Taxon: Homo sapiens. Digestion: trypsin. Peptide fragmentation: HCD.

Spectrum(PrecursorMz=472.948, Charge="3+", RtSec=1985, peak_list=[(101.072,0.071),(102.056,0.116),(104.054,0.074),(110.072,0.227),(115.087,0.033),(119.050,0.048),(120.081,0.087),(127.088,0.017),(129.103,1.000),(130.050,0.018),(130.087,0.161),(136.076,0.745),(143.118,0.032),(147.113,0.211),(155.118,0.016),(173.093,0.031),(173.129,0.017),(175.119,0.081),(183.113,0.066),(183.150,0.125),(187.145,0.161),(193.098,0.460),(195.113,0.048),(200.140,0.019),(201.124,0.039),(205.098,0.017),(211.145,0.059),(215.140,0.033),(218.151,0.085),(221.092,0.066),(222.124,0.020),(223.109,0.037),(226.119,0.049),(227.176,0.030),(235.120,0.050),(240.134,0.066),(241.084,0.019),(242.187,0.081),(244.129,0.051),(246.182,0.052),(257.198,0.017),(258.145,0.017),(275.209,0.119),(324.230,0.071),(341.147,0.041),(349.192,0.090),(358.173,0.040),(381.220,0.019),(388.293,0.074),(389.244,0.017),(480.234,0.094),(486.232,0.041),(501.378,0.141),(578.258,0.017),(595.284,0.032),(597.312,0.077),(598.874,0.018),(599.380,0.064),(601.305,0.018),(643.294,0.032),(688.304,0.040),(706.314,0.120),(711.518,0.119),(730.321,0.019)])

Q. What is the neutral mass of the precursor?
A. That works out to 1415.822 Da: (m/z − 1.00728) × 3.

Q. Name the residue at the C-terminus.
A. Residue: lysine (K).

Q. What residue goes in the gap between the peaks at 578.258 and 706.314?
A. The interval measures 128.056 and matches glutamine (Q), residue mass 128.059.

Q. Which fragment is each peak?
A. y1 +K at 147.113, y2 +K at 275.209, y3 +L at 388.293, y4 +L at 501.378, y6 +PI at 711.518, y10^2 at 598.874, b2 +GY at 221.092, b5 +NDK at 578.258, b6 +Q at 706.314, y1-H2O at 129.103, y1-NH3 at 130.087, y2-H2O at 257.198, b6-H2O at 688.304, a2 at 193.098, PIL internal at 324.230, NDK internal at 358.173, NDKQ internal at 486.232, Q immonium at 101.072, Y immonium at 136.076

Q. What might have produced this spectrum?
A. GYNDKQPILLKK (prob. 99%)

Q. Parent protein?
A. Insulin-degrading enzyme (IDE, P14735), residues 633 to 644.

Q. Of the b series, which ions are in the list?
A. b2, b5 and b6.

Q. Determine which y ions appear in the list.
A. y1, y2, y3, y4, y6 and y10.

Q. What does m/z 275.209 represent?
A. The ion y2 accounts for m/z 275.209: the last 2 residues (KK), charge 1+.